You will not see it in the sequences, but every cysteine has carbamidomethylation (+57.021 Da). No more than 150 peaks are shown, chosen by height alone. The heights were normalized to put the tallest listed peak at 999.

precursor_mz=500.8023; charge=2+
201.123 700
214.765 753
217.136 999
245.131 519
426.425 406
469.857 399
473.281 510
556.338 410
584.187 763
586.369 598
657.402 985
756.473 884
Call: LMVALAK[Acetyl]GR [0.99]
Modified residues: acetylation on K7; Elemental formula: C44H81N13O11S; Bonds covered: 4 of 8; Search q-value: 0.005; Precursor neutral mass: 999.590 Da; Order not shown by the fragments: L1-M2, A6-R9
Labelled peaks:
a2+ 217.136
y6+ 657.402
y7+ 756.473
y5+ 586.369
b2+ 245.131
y4+ 473.281

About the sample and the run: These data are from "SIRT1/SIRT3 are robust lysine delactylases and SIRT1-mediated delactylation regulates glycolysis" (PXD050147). The sample analysed here came from Homo sapiens. Protease: trypsin. These are HCD spectra acquired on Q Exactive HF.